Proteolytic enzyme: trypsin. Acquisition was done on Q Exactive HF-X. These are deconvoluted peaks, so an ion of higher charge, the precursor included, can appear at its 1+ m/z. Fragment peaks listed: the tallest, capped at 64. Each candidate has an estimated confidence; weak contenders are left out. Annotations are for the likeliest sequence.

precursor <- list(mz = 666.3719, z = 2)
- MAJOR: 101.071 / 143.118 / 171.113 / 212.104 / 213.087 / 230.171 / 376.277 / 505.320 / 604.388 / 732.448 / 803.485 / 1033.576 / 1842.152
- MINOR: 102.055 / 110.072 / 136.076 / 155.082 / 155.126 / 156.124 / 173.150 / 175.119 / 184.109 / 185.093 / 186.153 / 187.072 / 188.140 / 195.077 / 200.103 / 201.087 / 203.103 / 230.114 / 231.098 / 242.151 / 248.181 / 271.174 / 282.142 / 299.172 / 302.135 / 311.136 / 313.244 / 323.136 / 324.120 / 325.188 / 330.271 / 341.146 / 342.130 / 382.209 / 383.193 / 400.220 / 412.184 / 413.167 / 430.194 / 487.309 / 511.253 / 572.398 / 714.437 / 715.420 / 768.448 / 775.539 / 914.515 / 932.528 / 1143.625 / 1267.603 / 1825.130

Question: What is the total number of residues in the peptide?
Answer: The peptide has 10 residues.

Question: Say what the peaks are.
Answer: 101.07 -> Q immonium, 102.06 -> E immonium, 143.12 -> a_2, 171.11 -> b_2, 200.10 -> AQ internal, 201.09 -> EA internal, 203.10 -> TE-CO internal, 212.10 -> QT-H2O internal, 213.09 -> TE-H2O internal, 230.11 -> QT internal, 230.17 -> cleaved tag, 231.10 -> TE internal, 242.15 -> LQ internal, 271.17 -> a_3, 282.14 -> b_3-NH3, 299.17 -> b_3, 302.14 -> TEA internal, 376.28 -> y_1, 382.21 -> b_4-H2O, 383.19 -> b_4-NH3, 400.22 -> b_4, 430.19 -> QTEA internal, 487.31 -> y_2-H2O, 505.32 -> y_2, 511.25 -> b_5-H2O, 604.39 -> y_3, 714.44 -> y_4-H2O, 715.42 -> y_4-NH3, 732.45 -> y_4, 803.49 -> y_5, 914.52 -> y_6-H2O, 932.53 -> y_6, 1033.58 -> y_7, 1143.63 -> y_8-H2O

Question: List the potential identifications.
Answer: GLQTEAQVEK(+229.16) (0.99)

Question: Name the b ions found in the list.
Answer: b2, b3 and b4.

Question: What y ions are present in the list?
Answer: y1, y2, y3, y4, y5, y6 and y7.